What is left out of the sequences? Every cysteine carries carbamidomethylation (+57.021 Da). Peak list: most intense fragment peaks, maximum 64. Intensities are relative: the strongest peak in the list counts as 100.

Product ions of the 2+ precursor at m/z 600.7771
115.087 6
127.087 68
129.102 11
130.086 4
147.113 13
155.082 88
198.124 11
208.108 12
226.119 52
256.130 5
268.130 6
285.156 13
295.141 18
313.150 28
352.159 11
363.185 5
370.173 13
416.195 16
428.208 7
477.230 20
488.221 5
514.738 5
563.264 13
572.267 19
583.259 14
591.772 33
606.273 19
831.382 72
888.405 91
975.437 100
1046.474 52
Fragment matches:
* 147.113 = y1+ +K
* 363.185 = y3+ +SE
* 477.230 = y4+ +N
* 606.273 = y5+ +E
* 831.382 = y7+ +PQ
* 416.195 = y7++
* 888.405 = y8+ +G
* 975.437 = y9+ +S
* 488.221 = y9++
* 1046.474 = y10+ +A
* 572.267 = y11++ +P
* 155.082 = b2+ +GP
* 226.119 = b3+ +A
* 313.150 = b4+ +S
* 370.173 = b5+ +G
* 129.102 = y1-H2O+
* 130.086 = y1-NH3+
* 514.738 = y10-H2O++
* 563.264 = y11-H2O++
* 208.108 = b3-H2O+
* 295.141 = b4-H2O+
* 352.159 = b5-H2O+
* 127.087 = a2+
* 198.124 = a3+
* 285.156 = a4+
* 591.772 = parent-H2O++
* 256.130 = PAS internal
Possible identities:
1. GPASGPQENSEK (confidence 99%)
Precursor mass error: -1.8 ppm | Matched intensity: 96% | Bonds covered: 9 of 11 | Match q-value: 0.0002 | Protein: Alveolin domain containing intermediate filament IMC9 (BN1205_067190, B9Q7Y8) | Protein positions: 292-303

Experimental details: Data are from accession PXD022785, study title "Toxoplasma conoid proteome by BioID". Origin (species): Toxoplasma gondii RH. Conditions of this sample: strain: RH Δku80 TATi; material: tachyzoites; treatment: biotin; dose: 150 µM; time: 24 h; medium: ED1 medium in human foreskin fibroblasts; extract: streptavidin pulldown. Digestion: trypsin. Instrument used: Q Exactive.